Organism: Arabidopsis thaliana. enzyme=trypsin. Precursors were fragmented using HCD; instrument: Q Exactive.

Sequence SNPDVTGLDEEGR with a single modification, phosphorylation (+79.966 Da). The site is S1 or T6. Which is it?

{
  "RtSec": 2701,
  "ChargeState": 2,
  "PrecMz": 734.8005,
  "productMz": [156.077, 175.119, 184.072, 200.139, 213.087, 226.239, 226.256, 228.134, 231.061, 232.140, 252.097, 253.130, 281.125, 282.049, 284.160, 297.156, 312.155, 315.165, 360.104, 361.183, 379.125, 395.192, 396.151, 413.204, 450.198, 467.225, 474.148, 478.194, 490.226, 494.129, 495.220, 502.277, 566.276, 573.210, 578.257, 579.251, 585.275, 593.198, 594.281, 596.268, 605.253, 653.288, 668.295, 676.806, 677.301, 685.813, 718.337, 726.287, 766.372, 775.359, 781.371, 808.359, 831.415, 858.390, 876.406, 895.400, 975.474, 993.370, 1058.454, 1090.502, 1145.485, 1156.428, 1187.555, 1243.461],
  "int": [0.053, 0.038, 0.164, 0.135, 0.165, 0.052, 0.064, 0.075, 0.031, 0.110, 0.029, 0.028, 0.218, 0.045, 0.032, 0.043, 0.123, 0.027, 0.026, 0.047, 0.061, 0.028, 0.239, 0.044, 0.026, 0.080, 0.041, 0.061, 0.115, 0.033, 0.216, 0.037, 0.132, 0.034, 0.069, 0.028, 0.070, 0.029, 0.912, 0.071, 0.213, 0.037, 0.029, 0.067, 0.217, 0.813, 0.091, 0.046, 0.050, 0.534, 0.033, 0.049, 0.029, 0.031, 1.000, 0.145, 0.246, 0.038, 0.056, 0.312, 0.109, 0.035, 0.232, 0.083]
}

The modification is located at S1, i.e. S[+79.9663]NPDVTGLDEEGR. Judged by y11++ at 594.281, y8 at 876.406 and y10 at 1090.502, the fit is to S1 and not to T6.

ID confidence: secure
Matched peaks: y1 = 175.119, b2-H3PO4 = 184.072, internal PD = 213.087, y2 = 232.140, b3-H3PO4 = 281.125, b2 = 282.049, internal PDV = 312.155, y3 = 361.183, b4-H3PO4 = 396.151, internal PDVT = 413.204, y4 = 490.226, b4 = 494.129, b5-H3PO4 = 495.220, y11-H2O++ = 585.275, b5 = 593.198, y11++ = 594.281, b6-H3PO4 = 596.268, y5 = 605.253, b7-H3PO4 = 653.288, p-H3PO4++ = 685.813, y6 = 718.337, p-NH3++ = 726.287, b8-H3PO4 = 766.372, y7 = 775.359, y8-H2O = 858.390, y8 = 876.406, y9 = 975.474, y10 = 1090.502, y11 = 1187.555